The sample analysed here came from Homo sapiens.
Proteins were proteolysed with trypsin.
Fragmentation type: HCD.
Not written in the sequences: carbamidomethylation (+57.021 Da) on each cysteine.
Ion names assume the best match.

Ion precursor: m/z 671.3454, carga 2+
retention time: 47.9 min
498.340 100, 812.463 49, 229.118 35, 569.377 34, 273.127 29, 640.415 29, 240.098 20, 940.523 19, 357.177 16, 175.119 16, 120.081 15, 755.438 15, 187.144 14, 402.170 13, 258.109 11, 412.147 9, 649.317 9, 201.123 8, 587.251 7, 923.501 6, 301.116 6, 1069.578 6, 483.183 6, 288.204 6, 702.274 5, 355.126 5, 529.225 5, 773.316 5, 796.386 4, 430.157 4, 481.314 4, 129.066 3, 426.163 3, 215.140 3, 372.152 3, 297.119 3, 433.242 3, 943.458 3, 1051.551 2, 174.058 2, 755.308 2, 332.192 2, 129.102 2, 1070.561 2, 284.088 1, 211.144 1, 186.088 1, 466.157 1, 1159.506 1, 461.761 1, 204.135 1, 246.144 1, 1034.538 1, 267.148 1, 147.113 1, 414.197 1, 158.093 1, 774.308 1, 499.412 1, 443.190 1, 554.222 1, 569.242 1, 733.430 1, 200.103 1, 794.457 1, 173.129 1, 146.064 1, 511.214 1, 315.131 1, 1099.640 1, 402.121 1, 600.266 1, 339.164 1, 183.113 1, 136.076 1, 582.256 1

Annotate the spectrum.
| m/z | ion |
|---|---|
| 175.119 | y_1 |
| 288.204 | y_2 |
| 498.340 | y_4 |
| 569.377 | y_5 |
| 640.415 | y_6 |
| 755.438 | y_7 |
| 812.463 | y_8 |
| 940.523 | y_9 |
| 174.058 | b_1 |
| 273.127 | b_2 |
| 402.170 | b_3 |
| 587.251 | b_5 |
| 702.274 | b_6 |
| 773.316 | b_7 |
| 158.093 | y_1-NH3 |
| 481.314 | y_4-NH3 |
| 794.457 | y_8-H2O |
| 923.501 | y_9-NH3 |
| 461.761 | y_9-H2O 2+ |
| 1051.551 | y_10-H2O |
| 569.242 | b_5-H2O |
| 755.308 | b_7-H2O |
| 146.064 | a_1 |
| 186.088 | int(QG) |
| 201.123 | int(VE-CO) |
| 211.144 | int(PL) |
| 229.118 | int(VE) |
| 240.098 | int(EQ-H2O) |
| 258.109 | int(EQ) |
| 297.119 | int(EQG-H2O) |
| 301.116 | int(QGD) |
| 315.131 | int(EQG) |
| 357.177 | int(VEQ) |
| 372.152 | int(QGDA) |
| 414.197 | int(VEQG) |
| 430.157 | int(EQGD) |

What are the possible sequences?
1) (+42.01)-MVEQGDAAPLLR - high

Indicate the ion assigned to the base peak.
The signal at m/z 498.340 is annotated y_4: the last 4 residues (PLLR), charge 1+.